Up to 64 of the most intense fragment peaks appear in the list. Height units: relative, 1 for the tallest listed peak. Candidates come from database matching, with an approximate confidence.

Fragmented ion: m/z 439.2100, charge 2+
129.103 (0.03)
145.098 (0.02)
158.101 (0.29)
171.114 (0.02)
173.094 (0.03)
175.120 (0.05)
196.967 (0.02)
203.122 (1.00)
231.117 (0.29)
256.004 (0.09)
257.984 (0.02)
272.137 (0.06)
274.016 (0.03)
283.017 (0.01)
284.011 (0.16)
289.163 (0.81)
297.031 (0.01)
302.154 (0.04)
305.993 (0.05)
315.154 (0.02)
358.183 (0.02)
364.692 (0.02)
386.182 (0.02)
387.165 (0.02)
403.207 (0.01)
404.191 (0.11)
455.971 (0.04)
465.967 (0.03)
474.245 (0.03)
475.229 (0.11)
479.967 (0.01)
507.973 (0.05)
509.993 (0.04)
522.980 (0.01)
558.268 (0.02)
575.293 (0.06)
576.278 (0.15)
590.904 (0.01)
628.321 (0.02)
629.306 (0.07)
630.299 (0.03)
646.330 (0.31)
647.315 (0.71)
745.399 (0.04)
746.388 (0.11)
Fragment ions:
- a_2, 203.122
- y_2, 289.163
- y_6, 647.315
- b_2, 231.117
- y_5, 576.278
- y_3, 404.191
- y_7, 746.388
- y_4, 475.229
- y_6-H2O, 629.306
- y_2-NH3, 272.137
- y_1, 175.120
- b_3, 302.154
- b_5, 474.245
- int AT, 173.094
- y_3-H2O, 386.182
- y_3-NH3, 387.165
- y_7-H2O++, 364.692
- int VA, 171.114
- int AT-CO, 145.098
- y_6-H2O++, 315.154
- y_5-H2O, 558.268
- b_4, 403.207
Possible peptides:
1. MVATAN[+0.9840]NR 0.90
Modifications: deamidation on N6
Theoretical neutral mass: 876.4124 Da
Intensity explained: 73%
Source protein: Chitotriosidase-1 (CHIT1, Q13231)
Residues the ladder does not order: none

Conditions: Organism: Homo sapiens. Frag. method: HCD.